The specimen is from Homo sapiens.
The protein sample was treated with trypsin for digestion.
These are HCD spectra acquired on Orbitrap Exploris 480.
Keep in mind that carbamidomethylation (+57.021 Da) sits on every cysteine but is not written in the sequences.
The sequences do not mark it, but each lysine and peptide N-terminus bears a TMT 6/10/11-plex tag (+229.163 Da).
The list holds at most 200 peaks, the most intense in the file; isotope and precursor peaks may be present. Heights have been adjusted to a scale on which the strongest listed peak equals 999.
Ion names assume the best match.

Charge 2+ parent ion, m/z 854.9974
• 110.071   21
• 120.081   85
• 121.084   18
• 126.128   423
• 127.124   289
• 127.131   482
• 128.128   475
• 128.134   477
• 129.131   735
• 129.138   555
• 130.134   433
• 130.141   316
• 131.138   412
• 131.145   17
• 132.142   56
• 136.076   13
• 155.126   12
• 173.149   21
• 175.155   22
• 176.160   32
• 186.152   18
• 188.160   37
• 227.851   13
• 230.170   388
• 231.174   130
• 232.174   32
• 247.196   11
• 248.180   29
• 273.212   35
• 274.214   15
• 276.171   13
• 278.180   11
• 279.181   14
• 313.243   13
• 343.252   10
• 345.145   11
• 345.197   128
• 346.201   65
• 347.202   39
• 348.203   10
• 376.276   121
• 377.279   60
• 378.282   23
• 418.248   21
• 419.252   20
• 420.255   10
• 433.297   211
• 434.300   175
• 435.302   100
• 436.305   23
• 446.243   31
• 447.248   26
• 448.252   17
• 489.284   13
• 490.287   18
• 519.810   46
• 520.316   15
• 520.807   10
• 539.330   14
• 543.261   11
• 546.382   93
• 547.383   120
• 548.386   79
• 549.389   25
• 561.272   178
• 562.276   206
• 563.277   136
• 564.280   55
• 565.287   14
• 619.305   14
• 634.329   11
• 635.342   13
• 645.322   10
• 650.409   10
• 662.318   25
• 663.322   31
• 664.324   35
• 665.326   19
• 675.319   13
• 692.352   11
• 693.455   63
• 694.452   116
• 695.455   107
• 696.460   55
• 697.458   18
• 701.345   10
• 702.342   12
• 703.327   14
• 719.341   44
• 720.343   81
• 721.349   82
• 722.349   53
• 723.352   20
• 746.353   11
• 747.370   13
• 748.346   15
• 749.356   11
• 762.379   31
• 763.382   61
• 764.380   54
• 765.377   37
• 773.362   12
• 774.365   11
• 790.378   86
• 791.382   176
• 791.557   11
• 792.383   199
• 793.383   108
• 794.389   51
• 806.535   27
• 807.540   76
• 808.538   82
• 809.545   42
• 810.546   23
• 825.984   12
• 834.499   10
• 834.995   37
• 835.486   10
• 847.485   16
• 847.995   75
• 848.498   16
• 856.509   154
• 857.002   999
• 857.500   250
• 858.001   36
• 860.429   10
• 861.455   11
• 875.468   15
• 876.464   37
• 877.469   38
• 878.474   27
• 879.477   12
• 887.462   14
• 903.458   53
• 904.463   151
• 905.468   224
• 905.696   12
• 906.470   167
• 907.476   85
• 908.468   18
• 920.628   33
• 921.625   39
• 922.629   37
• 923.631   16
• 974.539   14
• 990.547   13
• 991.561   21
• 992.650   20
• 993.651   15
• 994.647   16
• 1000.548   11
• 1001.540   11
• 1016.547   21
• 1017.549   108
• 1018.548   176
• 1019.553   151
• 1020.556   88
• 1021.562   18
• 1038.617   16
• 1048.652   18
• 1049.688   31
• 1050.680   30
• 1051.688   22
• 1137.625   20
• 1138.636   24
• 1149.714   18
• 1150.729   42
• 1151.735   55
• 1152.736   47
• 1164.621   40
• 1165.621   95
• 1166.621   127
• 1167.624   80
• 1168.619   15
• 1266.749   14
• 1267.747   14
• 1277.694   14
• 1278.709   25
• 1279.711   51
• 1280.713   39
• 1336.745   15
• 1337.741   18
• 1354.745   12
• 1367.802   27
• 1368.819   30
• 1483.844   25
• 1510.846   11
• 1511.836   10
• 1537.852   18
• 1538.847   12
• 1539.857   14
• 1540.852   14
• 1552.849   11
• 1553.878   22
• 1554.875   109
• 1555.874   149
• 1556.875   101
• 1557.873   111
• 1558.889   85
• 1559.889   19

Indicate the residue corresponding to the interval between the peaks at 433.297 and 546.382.
A difference of 113.085 is observed; it matches leucine or isoleucine (L/I), residue mass 113.084.

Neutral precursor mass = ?
1707.980 Da, the result of (m/z minus 1.00728) times 2.

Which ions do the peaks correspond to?
376.276 y1 +K, 433.297 y2 +G, 546.382 y3 +I, 693.455 y4 +F, 806.535 y5 +L, 345.197 b1 +D, 446.243 b2 +T, 561.272 b3 +D, 662.318 b4 +T, 719.341 b5 +G, 790.378 b6 +A, 903.458 b7 +L, 1016.547 b8 +L, 543.261 b3-H2O, 418.248 a2, 634.329 a4, 762.379 a6, 875.468 a7, 120.081 immonium F, 230.170 whole tag, 126.128 reporter, 127.124 reporter, 127.131 reporter, 128.128 reporter, 128.134 reporter, 129.131 reporter, 129.138 reporter, 130.134 reporter, 130.141 reporter, 131.138 reporter, 131.145 reporter, 121.084 immonium F iso1, 132.142 reporter iso1, 231.174 whole tag iso1, 346.201 b1 iso1, 377.279 y1 iso1, 378.282 y1 iso2

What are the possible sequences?
DTDTGALLFIGK - 99%

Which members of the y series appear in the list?
y1, y2, y3, y4 and y5.

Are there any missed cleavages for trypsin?
None were missed.